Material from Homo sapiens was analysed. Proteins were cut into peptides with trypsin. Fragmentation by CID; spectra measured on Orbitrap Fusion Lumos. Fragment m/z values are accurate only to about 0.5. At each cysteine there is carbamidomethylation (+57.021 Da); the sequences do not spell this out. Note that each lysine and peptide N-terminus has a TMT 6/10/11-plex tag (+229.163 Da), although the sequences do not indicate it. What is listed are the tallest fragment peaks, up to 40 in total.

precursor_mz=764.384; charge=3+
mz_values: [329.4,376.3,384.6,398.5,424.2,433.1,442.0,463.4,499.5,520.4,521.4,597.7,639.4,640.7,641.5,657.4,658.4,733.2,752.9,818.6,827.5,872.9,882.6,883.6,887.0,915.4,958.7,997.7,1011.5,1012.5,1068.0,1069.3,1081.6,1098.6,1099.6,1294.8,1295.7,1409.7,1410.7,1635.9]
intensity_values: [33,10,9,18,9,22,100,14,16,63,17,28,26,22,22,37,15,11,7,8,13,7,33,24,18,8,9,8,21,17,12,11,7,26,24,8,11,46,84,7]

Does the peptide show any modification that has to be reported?
Negative.

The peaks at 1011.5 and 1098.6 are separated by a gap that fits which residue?
The spacing comes out at 87.1. That corresponds to serine (S), residue mass 87.0.

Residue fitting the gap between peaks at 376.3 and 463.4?
Peak-to-peak difference 87.1; matches serine (S), residue mass 87.0.

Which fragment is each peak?
376.3 y1
463.4 y2
520.4 y3
657.4 y4
329.4 y4++
882.6 y6
997.7 y7
499.5 y7++
597.7 y9++
640.7 y10++
1011.5 b6
1098.6 b7
1294.8 b9
915.4 b14++
958.7 b15++
1635.9 y13-NH3
1081.6 b7-NH3
442.0 y6++ or b5++
1409.7 b10 or y11
521.4 y3 13C
658.4 y4 13C
883.6 y6 13C

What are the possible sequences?
FFDENESPVDPQHGSK (confidence 99%)

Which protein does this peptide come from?
Protein GOLM2 (GOLM2, Q6P4E1), residues 360 to 375.